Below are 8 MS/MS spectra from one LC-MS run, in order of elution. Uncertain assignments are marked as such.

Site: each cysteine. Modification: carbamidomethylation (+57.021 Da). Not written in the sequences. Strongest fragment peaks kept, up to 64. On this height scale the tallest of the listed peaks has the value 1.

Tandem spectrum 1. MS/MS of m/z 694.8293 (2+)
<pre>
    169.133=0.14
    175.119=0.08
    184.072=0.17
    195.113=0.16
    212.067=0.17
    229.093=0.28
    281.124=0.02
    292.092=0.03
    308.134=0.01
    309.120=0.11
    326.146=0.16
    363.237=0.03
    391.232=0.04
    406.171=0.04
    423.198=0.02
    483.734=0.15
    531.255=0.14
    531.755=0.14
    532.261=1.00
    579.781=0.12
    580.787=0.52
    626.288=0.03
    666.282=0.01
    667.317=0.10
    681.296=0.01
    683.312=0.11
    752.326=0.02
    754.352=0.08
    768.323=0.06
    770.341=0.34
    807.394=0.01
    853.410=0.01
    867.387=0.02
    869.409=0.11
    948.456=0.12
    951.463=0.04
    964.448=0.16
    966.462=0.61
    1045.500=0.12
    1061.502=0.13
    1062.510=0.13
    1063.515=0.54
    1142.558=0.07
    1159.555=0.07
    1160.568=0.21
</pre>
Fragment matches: no assignments
Peptide call: not identified

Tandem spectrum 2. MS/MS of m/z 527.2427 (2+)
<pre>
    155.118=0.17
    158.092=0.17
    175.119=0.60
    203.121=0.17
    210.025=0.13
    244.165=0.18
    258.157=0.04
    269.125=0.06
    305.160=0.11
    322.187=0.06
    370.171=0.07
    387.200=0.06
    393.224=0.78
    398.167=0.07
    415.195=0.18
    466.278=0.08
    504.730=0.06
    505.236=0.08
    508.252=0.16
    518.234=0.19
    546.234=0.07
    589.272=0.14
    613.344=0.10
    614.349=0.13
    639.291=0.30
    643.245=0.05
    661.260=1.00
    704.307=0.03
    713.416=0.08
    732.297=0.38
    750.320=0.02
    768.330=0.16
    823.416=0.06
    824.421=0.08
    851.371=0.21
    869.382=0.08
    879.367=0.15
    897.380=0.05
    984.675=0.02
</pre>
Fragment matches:
175.119,y1 +R
322.187,y2 +F
393.224,y3 +A
508.252,y4 +D
639.291,y5 +M
768.330,y6 +E
869.382,y7 +T
415.195,b3 +[Formyl]-RTE
546.234,b4 +M
661.260,b5 +D
732.297,b6 +A
879.367,b7 +F
158.092,y1-NH3
305.160,y2-NH3
750.320,y6-H2O
851.371,y7-H2O
269.125,b2-NH3
398.167,b3-NH3
643.245,b5-H2O
258.157,a2
387.200,a3
704.307,a6
518.234,precursor-H2O 2+
Peptide call: [Formyl]-RTEMDAFR
How sure: 90%

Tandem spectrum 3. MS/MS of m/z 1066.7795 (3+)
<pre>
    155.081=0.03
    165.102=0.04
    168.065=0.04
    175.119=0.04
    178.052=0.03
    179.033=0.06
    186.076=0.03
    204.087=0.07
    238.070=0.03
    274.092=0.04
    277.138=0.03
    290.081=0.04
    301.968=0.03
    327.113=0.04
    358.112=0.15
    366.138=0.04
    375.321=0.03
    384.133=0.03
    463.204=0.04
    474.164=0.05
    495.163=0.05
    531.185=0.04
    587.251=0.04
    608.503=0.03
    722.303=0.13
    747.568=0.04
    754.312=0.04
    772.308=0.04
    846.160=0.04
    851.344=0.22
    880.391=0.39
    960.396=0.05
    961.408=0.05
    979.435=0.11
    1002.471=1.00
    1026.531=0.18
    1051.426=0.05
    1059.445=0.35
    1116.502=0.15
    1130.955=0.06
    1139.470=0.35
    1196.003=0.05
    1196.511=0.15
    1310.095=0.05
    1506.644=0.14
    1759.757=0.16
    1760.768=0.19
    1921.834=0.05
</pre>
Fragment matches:
175.119,y1 +R
463.204,y3 +QC
722.303,y5 +CV
851.344,y6 +E
979.435,y7 +K
1116.502,y8 +H
1506.644,y11 +CTE
1759.757,y14 +PGV
880.391,y14 2+
960.396,y15 2+ +C
1059.445,y17 2+ +PT
1139.470,y18 2+ +C
1196.003,y19 2+ +I
1130.955,y18-NH3 2+
155.081,internal GP
290.081,internal CE
474.164,internal PSCE
1196.511,y19 2+ isotope
1760.768,y14 isotope
Peptide call: FQGPSCEICPTCPGVCTEHKECVQCR picked at isotope +2
How sure: 90%

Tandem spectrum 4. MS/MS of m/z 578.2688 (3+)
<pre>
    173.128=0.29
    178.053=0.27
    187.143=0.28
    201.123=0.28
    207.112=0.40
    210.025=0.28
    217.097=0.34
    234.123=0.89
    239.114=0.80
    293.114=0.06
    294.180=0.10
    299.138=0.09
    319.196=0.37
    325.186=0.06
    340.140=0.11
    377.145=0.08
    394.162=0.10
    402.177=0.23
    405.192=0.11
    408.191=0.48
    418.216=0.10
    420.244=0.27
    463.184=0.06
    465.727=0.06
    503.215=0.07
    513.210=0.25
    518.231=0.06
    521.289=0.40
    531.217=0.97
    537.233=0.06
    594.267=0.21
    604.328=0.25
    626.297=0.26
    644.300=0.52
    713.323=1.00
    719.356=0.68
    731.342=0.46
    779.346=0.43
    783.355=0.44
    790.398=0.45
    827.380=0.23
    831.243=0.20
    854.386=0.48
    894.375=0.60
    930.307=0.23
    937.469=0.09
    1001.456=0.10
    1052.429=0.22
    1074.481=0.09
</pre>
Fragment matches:
319.196,y3 +TAK
420.244,y4 +T
521.289,y5 +T
783.355,y7 +DM[Oxidation]
854.386,y8 +A
1001.456,y9 +F
239.114,b2 +HT
402.177,b3 +Y
531.217,b4 +E
644.300,b5 +I
731.342,b6 +S
201.123,y2-NH3
604.328,y6-CH4SO
719.356,y7-CH4SO
513.210,b4-H2O
626.297,b5-H2O
713.323,b6-H2O
293.114,internal YE
394.162,internal TYE
Peptide call: HTYEISFADM[Oxidation]TTTAK picked at isotope +1
How sure: 99%
Source protein: Apolipoprotein B-100 (LOC106571178, A0A1S3M854)
Taxon: Salmo salar

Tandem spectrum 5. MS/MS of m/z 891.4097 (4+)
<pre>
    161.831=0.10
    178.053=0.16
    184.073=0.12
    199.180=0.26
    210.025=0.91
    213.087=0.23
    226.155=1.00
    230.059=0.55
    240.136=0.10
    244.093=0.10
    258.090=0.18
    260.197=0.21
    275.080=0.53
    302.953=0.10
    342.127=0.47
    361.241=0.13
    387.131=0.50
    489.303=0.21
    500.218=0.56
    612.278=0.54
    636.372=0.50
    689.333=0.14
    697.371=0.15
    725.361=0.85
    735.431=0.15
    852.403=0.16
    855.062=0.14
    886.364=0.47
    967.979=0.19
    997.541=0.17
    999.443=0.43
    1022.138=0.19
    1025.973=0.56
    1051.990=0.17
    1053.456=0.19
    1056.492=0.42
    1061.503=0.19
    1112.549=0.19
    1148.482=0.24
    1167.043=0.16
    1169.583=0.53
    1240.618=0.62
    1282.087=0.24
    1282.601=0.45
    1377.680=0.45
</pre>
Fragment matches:
260.197,y2 +IK
361.241,y3 +T
489.303,y5 +GA
636.372,y6 +F
735.431,y7 +V
997.541,y9 +DF
1112.549,y10 +D
1169.583,y11 +G
1240.618,y12 +A
1377.680,y13 +H
689.333,y13 2+
967.979,y18 2+
1282.087,y24 2+
855.062,y24 3+
275.080,b2 +CN
886.364,b7
999.443,b8 +L
500.218,b8 2+
1051.990,y20-H2O 2+
1167.043,y22-H2O 2+
213.087,internal PD
226.155,internal PK
244.093,internal AN[Deamidated]G
258.090,internal PC
342.127,internal PDE
387.131,internal PCE
612.278,internal PKPCE
725.361,internal PKPCEL
Peptide call: CNPKPCELPDETAN[Deamidated]GHYSIHAGDDFVFGATIK picked at isotope +1
How sure: 80%
Other candidates: CNPKPCELPDETANGHYSIHAGDDFVFGATIK picked at isotope +2 5%
Source protein: Complement factor H (cfhl5, A0ABM3CBB4)
Taxon: Salmo salar

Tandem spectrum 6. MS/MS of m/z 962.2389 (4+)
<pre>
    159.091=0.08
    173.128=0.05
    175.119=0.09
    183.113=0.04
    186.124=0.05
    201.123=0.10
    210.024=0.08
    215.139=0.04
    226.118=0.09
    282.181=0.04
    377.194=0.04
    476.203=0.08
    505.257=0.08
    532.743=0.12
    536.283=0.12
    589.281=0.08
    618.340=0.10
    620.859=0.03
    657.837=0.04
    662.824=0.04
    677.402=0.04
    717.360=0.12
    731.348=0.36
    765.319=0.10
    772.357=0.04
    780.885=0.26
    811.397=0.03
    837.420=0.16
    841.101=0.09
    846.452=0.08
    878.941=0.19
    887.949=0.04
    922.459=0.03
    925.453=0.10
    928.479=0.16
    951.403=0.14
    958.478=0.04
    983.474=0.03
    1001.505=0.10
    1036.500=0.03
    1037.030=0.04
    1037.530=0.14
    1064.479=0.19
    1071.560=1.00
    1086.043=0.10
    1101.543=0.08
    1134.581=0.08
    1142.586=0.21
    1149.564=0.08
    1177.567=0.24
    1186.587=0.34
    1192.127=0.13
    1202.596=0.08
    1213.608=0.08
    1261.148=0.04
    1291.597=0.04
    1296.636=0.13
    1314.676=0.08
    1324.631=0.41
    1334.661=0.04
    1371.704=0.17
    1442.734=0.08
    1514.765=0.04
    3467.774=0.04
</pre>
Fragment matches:
175.119,y1 +R
377.194,y3 +AM
505.257,y4 +Q
618.340,y5 +L
846.452,y7 +EV
1071.560,y9 +PQ
536.283,y9 2+
1186.587,y10 +D
1314.676,y11 +K
657.837,y11 2+
1371.704,y12 +G
1442.734,y13 +A
1086.043,y20 2+
1142.586,y21 2+ +L
1192.127,y22 2+ +V
765.319,b6
951.403,b7 +W
476.203,b7 2+
1064.479,b8 +I
532.743,b8 2+
1177.567,b9 +L
589.281,b9 2+
1324.631,b10 +F
662.824,b10 2+
731.348,b11 2+ +H
780.885,b12 2+ +V
837.420,b13 2+ +L
887.949,b14 2+ +T
1001.505,b16 2+ +VQ
1037.030,b17 2+ +A
1101.543,b18 2+ +E
3467.774,b30
772.357,b12-NH3 2+
878.941,b14-H2O 2+
928.479,b15-H2O 2+
1149.564,a9
1296.636,a10
173.128,internal TV-CO
183.113,internal TV-H2O
186.124,internal GK
201.123,internal TV
215.139,internal LT
226.118,internal PQ
159.091,imm(W)
1037.530,b17 2+ isotope
Peptide call: RYPCGMWILFHVLTVQAEEAAGKDPQEVLQAMR picked at isotope +2
How sure: 99%
Source protein: Sulfhydryl oxidase (LOC106584316, A0A1S3PBL0)
Taxon: Salmo salar

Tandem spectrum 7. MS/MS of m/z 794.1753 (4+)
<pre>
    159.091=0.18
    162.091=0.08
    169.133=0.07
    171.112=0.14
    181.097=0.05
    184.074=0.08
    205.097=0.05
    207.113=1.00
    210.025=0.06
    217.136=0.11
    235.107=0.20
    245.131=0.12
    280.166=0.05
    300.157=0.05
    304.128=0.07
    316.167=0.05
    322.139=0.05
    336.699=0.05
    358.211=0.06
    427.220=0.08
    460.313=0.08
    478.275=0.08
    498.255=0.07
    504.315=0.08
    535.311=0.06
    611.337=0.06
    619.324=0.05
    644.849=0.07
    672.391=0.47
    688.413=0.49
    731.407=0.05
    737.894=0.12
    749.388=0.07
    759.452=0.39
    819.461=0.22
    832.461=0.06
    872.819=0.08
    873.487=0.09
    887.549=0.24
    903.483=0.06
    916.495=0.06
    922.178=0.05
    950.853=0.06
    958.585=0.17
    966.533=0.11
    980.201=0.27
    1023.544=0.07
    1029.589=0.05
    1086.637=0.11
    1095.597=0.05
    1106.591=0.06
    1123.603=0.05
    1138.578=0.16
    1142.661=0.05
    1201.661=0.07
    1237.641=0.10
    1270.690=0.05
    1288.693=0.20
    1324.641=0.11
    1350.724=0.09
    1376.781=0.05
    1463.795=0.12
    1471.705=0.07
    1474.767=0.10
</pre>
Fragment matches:
478.275,y4
688.413,y6 +PL
759.452,y7 +A
887.549,y8 +K
958.585,y9 +A
1086.637,y10 +Q
1201.661,y11 +D
1288.693,y12 +S
644.849,y12 2+
1474.767,y13 +W
737.894,y13 2+
916.495,y16 2+ +MIL
611.337,y16 3+
872.819,y23 3+
950.853,y25 3+ +SF
235.107,b2 +SF
322.139,b3 +S
535.311,y10-NH3 2+
1270.690,y12-H2O
304.128,b3-H2O
207.113,a2
217.136,internal LM-CO
245.131,internal LM
358.211,internal PFL
159.091,imm(W)
Peptide call: SFSSFSALRPFLMILWSDQAKAPLFVGR picked at isotope +2
How sure: 90%
Source protein: Plasma protease C1 inhibitor (LOC106602690, A0A1S3RGH0)
Taxon: Salmo salar

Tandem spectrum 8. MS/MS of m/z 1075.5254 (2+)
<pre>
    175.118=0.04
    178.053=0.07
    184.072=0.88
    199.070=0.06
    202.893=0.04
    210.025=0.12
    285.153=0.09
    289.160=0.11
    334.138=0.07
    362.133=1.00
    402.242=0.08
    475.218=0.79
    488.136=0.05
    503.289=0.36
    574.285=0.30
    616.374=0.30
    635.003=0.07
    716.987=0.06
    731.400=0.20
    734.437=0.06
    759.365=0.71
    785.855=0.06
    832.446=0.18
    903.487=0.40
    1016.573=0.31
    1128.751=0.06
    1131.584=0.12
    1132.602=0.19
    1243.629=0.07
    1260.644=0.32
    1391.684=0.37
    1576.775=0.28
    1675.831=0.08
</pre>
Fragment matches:
175.118,y1 +R
289.160,y2 +N
402.242,y3 +L
503.289,y4 +T
616.374,y5 +I
731.400,y6 +D
832.446,y7 +T
903.487,y8 +A
1016.573,y9 +I
1131.584,y10 +D
1260.644,y11 +E
1391.684,y12 +M
1576.775,y14 +NA
1675.831,y15 +V
199.070,b2 +TN[Ammonia-loss]
362.133,b3 +Y
475.218,b4 +I
574.285,b5 +V
759.365,b7 +NA
334.138,a3
285.153,internal VNA
Peptide call: TN[Ammonia-loss]YIVNAMEDIATDITLNR
How sure: 75%

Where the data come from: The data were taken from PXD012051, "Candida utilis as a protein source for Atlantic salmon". The material is from Salmo salar. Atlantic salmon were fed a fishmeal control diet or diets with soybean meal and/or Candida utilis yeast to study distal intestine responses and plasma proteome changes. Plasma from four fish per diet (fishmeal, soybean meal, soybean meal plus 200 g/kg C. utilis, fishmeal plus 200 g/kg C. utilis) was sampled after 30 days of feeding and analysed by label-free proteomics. Experimental condition: material: blood plasma. Digestion of the proteins employed trypsin. The mass spectrometer was Q Exactive.